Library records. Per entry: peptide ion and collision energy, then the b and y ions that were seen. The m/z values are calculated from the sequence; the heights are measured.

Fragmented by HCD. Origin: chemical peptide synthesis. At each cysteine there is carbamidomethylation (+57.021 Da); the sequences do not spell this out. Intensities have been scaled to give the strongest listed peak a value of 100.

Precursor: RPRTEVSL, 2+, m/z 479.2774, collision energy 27
132.102 32 "y1"
219.134 82 "y2"
254.161 23 "b2"
256.159 12 "b4++"
320.680 100 "b5++"
370.214 32 "b6++"
410.262 6 "b3"
413.730 83 "b7++"
704.394 23 "y6"
739.421 8 "b6"
801.446 91 "y7"

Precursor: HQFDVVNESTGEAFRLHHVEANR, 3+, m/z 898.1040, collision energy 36
175.119 37 "y1"
266.125 89 "b2"
360.199 20 "y3"
413.193 13 "b3"
489.242 9 "y4"
528.220 24 "b4"
588.310 10 "y5"
675.363 20 "y11++"
725.369 15 "y6"
726.357 12 "b6"
768.395 13 "y13++"
862.428 40 "y7"
862.435 40 "y15++"
926.956 11 "y16++"
983.978 38 "y17++"
984.472 36 "b17++"
1033.512 52 "y18++"
1083.046 58 "y19++"
1140.559 47 "y20++"
1214.094 100 "y21++"
1278.123 21 "y22++"

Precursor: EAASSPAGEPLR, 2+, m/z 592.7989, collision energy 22
175.119 3 "y1"
201.087 15 "b2"
272.124 15 "b3"
288.203 1 "y2"
359.156 10 "b4"
370.208 34 "y7++"
385.256 31 "y3"
413.725 15 "y8++"
446.188 18 "b5"
457.241 4 "y9++"
492.759 11 "y10++"
514.298 4 "y4"
528.278 3 "y11++"
543.241 1 "b6"
571.320 16 "y5"
614.278 2 "b7"
642.357 5 "y6"
671.299 1 "b8"
739.410 100 "y7"
800.342 4 "b9"
826.442 21 "y8"
913.474 16 "y9"
984.511 9 "y10"
1010.479 1 "b11"
1055.548 1 "y11"

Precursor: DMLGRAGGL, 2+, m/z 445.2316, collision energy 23
132.102 3 "y1"
189.123 2 "y2"
246.145 1 "y3"
247.075 44 "b2"
317.182 1 "y4"
322.198 19 "y7++"
360.159 6 "b3"
379.684 1 "b8++"
387.718 3 "y8++"
417.180 1 "b4"
473.283 2 "y5"
530.305 75 "y6"
573.281 2 "b5"
643.389 100 "y7"
701.340 3 "b7"
758.361 5 "b8"
774.429 1 "y8"

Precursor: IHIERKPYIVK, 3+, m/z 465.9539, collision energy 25
147.113 14 "y1"
246.181 4 "y2"
251.150 34 "b2"
310.194 1 "y5++"
325.193 1 "b5++"
359.265 1 "y3"
364.234 5 "b3"
374.242 1 "y6++"
389.240 5 "b6++"
452.292 5 "y7++"
493.277 2 "b4"
516.814 9 "y8++"
519.298 4 "b8++"
522.329 1 "y4"
573.356 100 "y9++"
575.840 8 "b9++"
619.381 3 "y5"
625.374 21 "b10++"
641.885 34 "y10++"
747.476 1 "y6"
777.473 1 "b6"
1037.589 1 "b8"

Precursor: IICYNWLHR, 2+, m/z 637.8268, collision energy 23
175.119 29 "y1"
227.175 31 "b2"
312.178 17 "y2"
387.206 14 "b3"
425.262 11 "y3"
524.743 100 "y7++"
581.285 44 "y8++"
611.341 13 "y4"
725.384 24 "y5"
888.448 38 "y6"
1048.478 94 "y7"
1100.535 10 "b8"
1161.562 8 "y8"

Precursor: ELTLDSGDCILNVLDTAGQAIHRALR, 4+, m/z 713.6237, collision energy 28
175.119 4 "y1"
243.134 8 "b2"
344.182 6 "b3"
507.627 3 "y14+++"
511.304 6 "y9++"
546.823 6 "y10++"
583.336 5 "y16+++"
597.347 19 "y11++"
654.860 52 "y12++"
674.374 4 "y18+++"
711.402 100 "y13++"
760.734 7 "y21+++"
760.936 23 "y14++"
799.076 5 "y22+++"
817.958 57 "y15++"
836.771 6 "y23+++"
874.500 53 "y16++"
931.042 9 "y17++"
991.404 7 "b9"
1104.488 7 "b10"
1198.111 5 "y22++"

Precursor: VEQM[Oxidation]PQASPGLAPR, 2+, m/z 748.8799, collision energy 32
175.119 3 "y1"
229.118 12 "b2"
272.172 14 "y2"
343.209 12 "y3"
349.203 1 "y7++"
357.177 48 "b3"
448.751 1 "y9++"
456.293 1 "y4"
497.277 17 "y10++"
504.212 17 "b4"
513.314 2 "y5"
570.795 5 "y11++"
601.265 1 "b5"
610.367 30 "y6"
634.824 1 "y12++"
697.399 21 "y7"
729.324 1 "b6"
768.436 17 "y8"
800.361 1 "b7"
887.393 1 "b8"
896.495 5 "y9"
993.548 100 "y10"
1140.583 5 "y11"
1225.588 1 "b12"
1268.642 1 "y12"

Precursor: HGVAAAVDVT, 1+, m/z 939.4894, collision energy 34
195.088 80 "b2"
219.134 1 "y2"
294.156 87 "b3"
365.193 75 "b4"
436.230 82 "b5"
507.267 100 "b6"
606.336 35 "b7"
721.363 73 "b8"
820.431 22 "b9"

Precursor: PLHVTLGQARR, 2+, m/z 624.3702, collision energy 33
175.119 100 "y1"
348.203 47 "b3"
401.238 6 "y7++"
447.271 24 "b4"
519.302 55 "y9++"
530.316 11 "y4"
548.319 6 "b5"
575.844 16 "y10++"
587.337 16 "y5"
700.421 14 "y6"
801.469 31 "y7"
900.537 19 "y8"
1073.621 19 "b10"

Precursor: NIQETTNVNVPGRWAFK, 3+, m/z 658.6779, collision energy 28
147.113 15 "y1"
183.113 9 "y3++"
228.134 26 "b2"
294.181 6 "y2"
356.193 10 "b3"
431.240 6 "y7++"
644.352 19 "y11++"
694.875 15 "y12++"
745.399 35 "y13++"
809.920 49 "y14++"
861.473 32 "y7"
873.950 100 "y15++"
1074.584 7 "y9"